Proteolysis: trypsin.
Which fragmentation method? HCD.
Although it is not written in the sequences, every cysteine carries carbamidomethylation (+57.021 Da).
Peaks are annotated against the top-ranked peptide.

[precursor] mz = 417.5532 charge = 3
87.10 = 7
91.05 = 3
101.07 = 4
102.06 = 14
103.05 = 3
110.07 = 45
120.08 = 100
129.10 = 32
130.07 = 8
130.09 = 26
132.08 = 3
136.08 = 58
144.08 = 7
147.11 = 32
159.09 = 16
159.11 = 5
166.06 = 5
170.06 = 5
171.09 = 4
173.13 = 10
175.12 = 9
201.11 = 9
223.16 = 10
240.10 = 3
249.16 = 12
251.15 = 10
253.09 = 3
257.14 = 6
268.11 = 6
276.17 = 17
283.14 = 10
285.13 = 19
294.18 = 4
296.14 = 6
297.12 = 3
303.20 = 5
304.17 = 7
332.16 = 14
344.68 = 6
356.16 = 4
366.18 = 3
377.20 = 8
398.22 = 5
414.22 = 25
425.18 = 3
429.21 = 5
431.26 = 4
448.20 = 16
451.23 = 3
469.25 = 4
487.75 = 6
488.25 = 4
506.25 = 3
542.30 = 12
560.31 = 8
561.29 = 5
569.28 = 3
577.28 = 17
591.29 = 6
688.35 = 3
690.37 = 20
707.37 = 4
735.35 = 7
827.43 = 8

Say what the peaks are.
102.06 (E immonium) | 110.07 (H immonium) | 120.08 (F immonium) | 129.10 (y1-18) | 130.09 (y1-17) | 136.08 (Y immonium) | 147.11 (y1) | 223.16 (int(HI-28)) | 249.16 (a2) | 251.15 (int(HI)) | 257.14 (int(FH-28)) | 285.13 (int(FH)) | 377.20 (y3) | 398.22 (int(FHI)) | 414.22 (y7^2+) | 448.20 (int(YFH)) | 451.23 (int(HIAE)) | 487.75 (y8^2+) | 488.25 (b8^2+) | 506.25 (y4) | 569.28 (y9^2+) | 577.28 (y5) | 690.37 (y6) | 827.43 (y7)

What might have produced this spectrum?
LYFHIAETEK
Assignment confidence: 0.99

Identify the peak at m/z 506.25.
m/z 506.25 = y4; the last 4 residues (ETEK), charge 1+.